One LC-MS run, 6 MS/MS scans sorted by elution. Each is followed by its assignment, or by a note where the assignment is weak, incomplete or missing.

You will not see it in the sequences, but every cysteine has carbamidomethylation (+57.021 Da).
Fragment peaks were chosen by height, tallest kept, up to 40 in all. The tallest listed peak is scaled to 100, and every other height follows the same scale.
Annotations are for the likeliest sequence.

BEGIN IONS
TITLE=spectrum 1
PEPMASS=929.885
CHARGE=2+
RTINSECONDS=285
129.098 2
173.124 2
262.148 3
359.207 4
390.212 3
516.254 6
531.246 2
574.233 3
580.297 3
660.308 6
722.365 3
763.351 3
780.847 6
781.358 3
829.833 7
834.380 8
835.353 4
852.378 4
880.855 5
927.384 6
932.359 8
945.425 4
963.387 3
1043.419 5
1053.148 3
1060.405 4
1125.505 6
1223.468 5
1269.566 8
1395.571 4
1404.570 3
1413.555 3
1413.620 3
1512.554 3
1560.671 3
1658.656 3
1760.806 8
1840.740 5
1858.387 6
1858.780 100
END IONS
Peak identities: 262.148 (y2), 390.212 (y4), 516.254 (y6-H3PO4), 531.246 (b6-H2O), 660.308 (y8-H3PO4), 780.847 (y17-H3PO4^2+), 781.358 (b8-H2O), 829.833 (y17^2+), 834.380 (y10-H3PO4), 932.359 (y10), 1060.405 (y11), 1125.505 (y12-H3PO4), 1223.468 (y12), 1269.566 (y14-H3PO4), 1413.620 (y16-H3PO4), 1560.671 (y17-H3PO4), 1658.656 (y17), 1858.780 (p)
First choice: SIFGSGSYQSSGSGS(ph)GASR
Probability correct: 0.85
Could also be: SIFGSGSYQSSGS(ph)GSGASR [0.10]
The fragments leave the site open.
Elemental formula: C72H112N23O33P
Neutral mass: 1857.755 Da

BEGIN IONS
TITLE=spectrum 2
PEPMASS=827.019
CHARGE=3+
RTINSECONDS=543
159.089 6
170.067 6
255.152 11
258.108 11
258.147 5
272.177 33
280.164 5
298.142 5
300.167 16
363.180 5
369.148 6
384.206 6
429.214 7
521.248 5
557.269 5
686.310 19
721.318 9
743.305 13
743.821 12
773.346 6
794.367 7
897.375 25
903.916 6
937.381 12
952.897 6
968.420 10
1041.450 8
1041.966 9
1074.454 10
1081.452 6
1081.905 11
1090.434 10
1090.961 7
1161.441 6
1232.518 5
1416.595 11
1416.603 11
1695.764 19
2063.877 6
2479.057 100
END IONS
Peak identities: 159.089 (a1), 258.108 (internal EQ), 272.177 (a2), 300.167 (b2), 429.214 (b3), 557.269 (b4), 686.310 (b5), 721.318 (y6), 743.305 (y14-H3PO4^2+), 794.367 (p-H3PO4^3+), 897.375 (y16^2+), 937.381 (y8), 952.897 (y17-H2O^2+), 1041.450 (y19-H3PO4^2+), 1074.454 (y9), 1081.452 (y19-H2O^2+), 1090.434 (y19^2+), 1232.518 (y11), 1416.595 (y13), 1695.764 (y16-H3PO4)
First choice: WIEQEPLS(ph)PSASHSENETSDR
Probability correct: 0.98
Could also be: none close
Elemental formula: C100H152N29O43P
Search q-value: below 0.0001
Neutral mass: 2478.035 Da

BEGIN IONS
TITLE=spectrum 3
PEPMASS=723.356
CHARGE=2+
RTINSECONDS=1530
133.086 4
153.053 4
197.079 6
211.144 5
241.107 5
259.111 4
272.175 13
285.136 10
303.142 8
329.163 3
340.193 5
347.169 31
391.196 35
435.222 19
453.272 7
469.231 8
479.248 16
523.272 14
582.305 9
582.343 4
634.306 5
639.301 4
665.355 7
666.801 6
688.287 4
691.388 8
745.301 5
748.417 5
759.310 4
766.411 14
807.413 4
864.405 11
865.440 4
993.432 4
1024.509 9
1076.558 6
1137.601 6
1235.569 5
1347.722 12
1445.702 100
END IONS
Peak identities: 211.144 (b2), 272.175 (y2), 453.272 (b4), 469.231 (internal PLEE), 582.305 (b5), 666.801 (y11^2+), 766.411 (y7-H3PO4), 807.413 (b7), 864.405 (y7), 993.432 (y8), 1024.509 (y9-H3PO4), 1076.558 (b10-H3PO4), 1137.601 (y10-H3PO4), 1235.569 (y10), 1445.702 (p)
First choice: IPLEEPQLSS(ph)PR
Probability correct: 0.85
Could also be: IPLEEPQLS(ph)SPR [0.10]
The fragments leave the site open.
Elemental formula: C60H101N16O23P
Neutral mass: 1444.697 Da

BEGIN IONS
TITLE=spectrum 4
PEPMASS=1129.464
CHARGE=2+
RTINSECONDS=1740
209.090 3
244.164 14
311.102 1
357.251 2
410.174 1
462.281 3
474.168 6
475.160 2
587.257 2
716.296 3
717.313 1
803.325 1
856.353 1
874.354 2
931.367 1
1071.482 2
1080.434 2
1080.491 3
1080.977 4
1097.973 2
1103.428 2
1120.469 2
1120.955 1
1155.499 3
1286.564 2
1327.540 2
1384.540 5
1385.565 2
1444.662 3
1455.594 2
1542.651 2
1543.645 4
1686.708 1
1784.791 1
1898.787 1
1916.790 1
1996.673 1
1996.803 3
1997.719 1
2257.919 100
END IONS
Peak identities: 244.164 (y2), 311.102 (b2), 357.251 (y3), 474.168 (b3), 587.257 (b4), 716.296 (b5), 803.325 (b6), 856.353 (b7-H2O), 874.354 (b7), 1080.491 (p-H3PO4^2+), 1103.428 (b10), 1120.469 (p-H2O^2+), 1120.955 (p-NH3^2+), 1155.499 (y10), 1286.564 (y13-H3PO4), 1327.540 (y12), 1384.540 (y13), 1444.662 (y15-H3PO4), 1455.594 (y14), 1542.651 (y15), 1784.791 (y17), 1916.790 (b18-H3PO4), 1997.719 (b18-NH3), 2257.919 (p)
First choice: M(ox)YYLESAGGDGDQTS(ph)ETIPK
Probability correct: 0.50
Could also be: M(ox)YYLESAGGDGDQTSET(ph)IPK [0.25]; M(ox)YYLESAGGDGDQT(ph)SETIPK [0.25]
The fragments leave the site open.
Neutral mass: 2256.913 Da

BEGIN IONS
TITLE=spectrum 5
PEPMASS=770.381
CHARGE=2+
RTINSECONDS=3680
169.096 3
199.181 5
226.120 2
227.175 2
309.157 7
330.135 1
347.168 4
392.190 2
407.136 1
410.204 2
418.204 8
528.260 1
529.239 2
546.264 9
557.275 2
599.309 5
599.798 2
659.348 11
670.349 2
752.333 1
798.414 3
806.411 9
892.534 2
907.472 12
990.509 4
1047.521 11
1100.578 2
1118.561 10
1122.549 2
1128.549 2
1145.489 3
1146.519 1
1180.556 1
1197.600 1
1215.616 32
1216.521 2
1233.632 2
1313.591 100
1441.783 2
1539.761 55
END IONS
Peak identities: 169.096 (internal PA), 199.181 (a2), 226.120 (internal PAG), 227.175 (b2), 330.135 (y3-NH3), 347.168 (y3), 407.136 (internal PAGT(ph)), 418.204 (y4), 528.260 (y5-H2O), 529.239 (y5-NH3), 546.264 (y5), 659.348 (y6), 806.411 (y7), 907.472 (y8), 990.509 (y9-H3PO4), 1047.521 (y10-H3PO4), 1118.561 (y11-H3PO4), 1122.549 (b10), 1145.489 (y10), 1215.616 (y12-H3PO4), 1216.521 (y11), 1313.591 (y12), 1539.761 (p)
First choice: IIPAGT(ph)TFLQAGRD
Probability correct: 0.95
Could also be: none close
Elemental formula: C65H107N18O23P
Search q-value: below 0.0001
Neutral mass: 1538.747 Da

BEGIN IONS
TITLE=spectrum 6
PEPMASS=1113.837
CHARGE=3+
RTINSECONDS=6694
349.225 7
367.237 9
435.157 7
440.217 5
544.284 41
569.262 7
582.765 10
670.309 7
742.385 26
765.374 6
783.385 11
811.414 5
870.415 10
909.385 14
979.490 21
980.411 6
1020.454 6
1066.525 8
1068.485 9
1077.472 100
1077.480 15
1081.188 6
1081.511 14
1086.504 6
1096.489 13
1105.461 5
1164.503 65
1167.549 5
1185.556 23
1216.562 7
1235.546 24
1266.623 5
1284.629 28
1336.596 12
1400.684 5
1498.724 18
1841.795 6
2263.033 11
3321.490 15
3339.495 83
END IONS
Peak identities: 435.157 (internal TM(ox)AD), 440.217 (b5), 544.284 (y5), 569.262 (b6), 582.765 (y11^2+), 670.309 (b7), 742.385 (y7), 765.374 (b8-H2O), 783.385 (b8), 811.414 (y8-H3PO4), 870.415 (b9), 909.385 (y8), 979.490 (y10-H3PO4), 980.411 (y9), 1066.525 (y11-H3PO4), 1068.485 (b11-H2O), 1077.472 (y10), 1081.188 (p-H3PO4^3+), 1086.504 (b11), 1164.503 (y11), 1167.549 (b12-H2O), 1185.556 (b12), 1235.546 (y12), 1266.623 (b13-H2O), 1284.629 (b13), 1336.596 (y13), 1498.724 (b15), 1841.795 (y18), 2263.033 (b23), 3339.495 (p)
First choice: DVGPAETLSSEVVDVTM(ox)ADATASPAS(ph)PTPSNAR
Probability correct: 0.99
Could also be: none close
Elemental formula: C134H220N37O58PS
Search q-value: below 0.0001
Neutral mass: 3338.489 Da

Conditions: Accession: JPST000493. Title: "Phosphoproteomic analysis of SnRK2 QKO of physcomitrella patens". Recorded for this sample: organism: Physcomitrella patens. Proteins were subjected to digestion with trypsin. Instrument: TripleTOF 5600.